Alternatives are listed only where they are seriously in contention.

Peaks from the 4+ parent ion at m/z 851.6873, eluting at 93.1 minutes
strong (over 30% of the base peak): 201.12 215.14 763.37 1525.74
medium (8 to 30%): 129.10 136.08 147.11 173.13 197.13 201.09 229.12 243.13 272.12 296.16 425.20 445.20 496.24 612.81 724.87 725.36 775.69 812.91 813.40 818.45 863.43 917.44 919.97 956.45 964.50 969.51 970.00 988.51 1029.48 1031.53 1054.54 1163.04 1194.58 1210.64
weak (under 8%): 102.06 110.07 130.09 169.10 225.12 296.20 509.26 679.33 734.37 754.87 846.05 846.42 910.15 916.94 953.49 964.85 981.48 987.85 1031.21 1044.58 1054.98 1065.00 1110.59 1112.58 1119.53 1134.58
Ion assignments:
- y1, 147.11
- y7, 818.45
- y10, 1194.58
- y11 2+, 679.33
- y13, 1525.74
- y13 2+, 763.37
- y13 3+, 509.26
- y14 2+, 812.91
- y15 2+, 863.43
- y16 2+, 919.97
- y17 2+, 969.51
- y20 2+, 1112.58
- y22 2+, 1210.64
- y27 3+, 987.85
- y29 3+, 1054.54
- b2, 243.13
- y1-H2O, 129.10
- y1-NH3, 130.09
- y13-NH3 2+, 754.87
- b2-H2O, 225.12
- b3-H2O, 296.16
- b4-H2O, 425.20
- b5-H2O, 496.24
- b14-H2O 2+, 724.87
- b14-NH3 2+, 725.36
- a1, 102.06
- a2, 215.14
- PA internal, 169.10
- VT-CO internal, 173.13
- PV internal, 197.13
- AE internal, 201.09
- VT internal, 201.12
- AEA internal, 272.12
- immonium H, 110.07
- immonium Y, 136.08
- y14 2+ iso1, 813.40
Candidates, best first:
  EIAEAYLGHPVTNAVITVPAYFNDSQRQATK [probable, 90%]
Precursor mass error: -0.2 ppm; Share of listed intensity explained: 70%; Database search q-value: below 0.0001; Measured neutral mass: 3402.720 Da

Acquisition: The sample was taken from Mus musculus. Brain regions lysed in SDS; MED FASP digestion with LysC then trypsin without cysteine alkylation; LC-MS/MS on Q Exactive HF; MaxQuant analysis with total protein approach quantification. Conditions of this sample: strain: C57BL/10J; extract: SDS lysate, MED FASP LysC and trypsin digest. Proteolysis: trypsin. Note that the data were acquired on Q Exactive HF with HCD fragmentation.